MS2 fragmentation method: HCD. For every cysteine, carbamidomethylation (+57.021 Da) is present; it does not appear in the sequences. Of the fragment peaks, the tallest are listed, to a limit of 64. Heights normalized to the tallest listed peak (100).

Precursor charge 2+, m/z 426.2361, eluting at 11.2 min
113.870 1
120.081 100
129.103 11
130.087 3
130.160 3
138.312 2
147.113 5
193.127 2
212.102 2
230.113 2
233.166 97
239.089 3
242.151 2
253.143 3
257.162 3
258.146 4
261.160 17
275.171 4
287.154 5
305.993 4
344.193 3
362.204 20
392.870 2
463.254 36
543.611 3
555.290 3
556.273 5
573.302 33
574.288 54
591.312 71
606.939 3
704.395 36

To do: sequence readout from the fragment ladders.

Taking the precursor at m/z 426.2361 with its charge of 2+, we get a neutral mass of 850.458 Da.

y ladder, read from the C-terminal end, beginning with water plus a proton (19.018):
y1 147.113: +128.095 = K
y2 275.171: +128.058 = Q
y3 362.204: +87.033 = S
y4 463.254: +101.050 = T
y5 591.312: +128.058 = Q
y6 704.395: +113.083 = L/I
What is left from the last y ion to MH+: 147.07 = F

For the matched peptide, FLQTSQK, the calculated mass is 850.455 Da. The mass differences alone cannot distinguish L from I.

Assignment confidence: almost certain, 99%
Fragment matches:
y1	147.113
y2	275.171
y3	362.204
y4	463.254
y5	591.312
y6	704.395
b2	261.160
y1-H2O	129.103
y1-NH3	130.087
y2-H2O	257.162
y2-NH3	258.146
y3-H2O	344.193
y5-H2O	573.302
y5-NH3	574.288
y5-H2O++	287.154
a2	233.166
int QT-H2O	212.102
int QT	230.113
int LQ	242.151
immonium F	120.081